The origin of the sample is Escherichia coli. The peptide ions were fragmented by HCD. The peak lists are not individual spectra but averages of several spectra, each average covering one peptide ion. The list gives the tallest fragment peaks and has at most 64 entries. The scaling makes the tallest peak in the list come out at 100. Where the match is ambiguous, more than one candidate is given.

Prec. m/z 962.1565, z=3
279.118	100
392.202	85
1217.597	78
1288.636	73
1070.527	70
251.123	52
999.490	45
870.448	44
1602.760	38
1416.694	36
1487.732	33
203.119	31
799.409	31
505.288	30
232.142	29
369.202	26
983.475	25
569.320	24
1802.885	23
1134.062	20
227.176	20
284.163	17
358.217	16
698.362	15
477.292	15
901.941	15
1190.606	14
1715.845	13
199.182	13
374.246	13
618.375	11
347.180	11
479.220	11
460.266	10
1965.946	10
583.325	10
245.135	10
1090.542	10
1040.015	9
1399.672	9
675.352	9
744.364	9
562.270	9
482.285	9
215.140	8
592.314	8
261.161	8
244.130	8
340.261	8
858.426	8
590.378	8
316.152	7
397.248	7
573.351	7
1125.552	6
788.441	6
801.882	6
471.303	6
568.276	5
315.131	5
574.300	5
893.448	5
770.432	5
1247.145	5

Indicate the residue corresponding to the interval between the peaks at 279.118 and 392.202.
A difference of 113.084 is observed; it matches leucine or isoleucine (L/I), residue mass 113.084.

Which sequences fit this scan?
{"FMLLLSTLYSLDAQAFAEATESLHGR": 0.99}

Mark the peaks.
199.18,int(LL-CO)
215.14,int(TL)
227.18,int(LL)
232.14,y2
245.14,int(ML)
251.12,a2
279.12,b2
315.13,int(DAQ)
316.15,int(SLD)
340.26,int(LLL)
358.22,int(MLL)
369.20,y3
392.20,b3
471.30,int(MLLL)
477.29,a4
479.22,int(YSLD)
482.29,y4
505.29,b4
569.32,y5
590.38,a5
618.38,b5
698.36,y6
744.36,y14 2+
788.44,b7-H2O
799.41,y7
801.88,y15 2+
858.43,y16 2+
870.45,y8
901.94,y17 2+
983.48,y18 2+
999.49,y9
1040.02,y19 2+
1070.53,y10
1090.54,y20 2+
1125.55,y21-NH3 2+
1134.06,y21 2+
1190.61,y22 2+
1217.60,y11
1247.15,y23 2+
1288.64,y12
1399.67,y13-NH3
1416.69,y13
1487.73,y14
1602.76,y15
1715.85,y16
1802.89,y17
1965.95,y18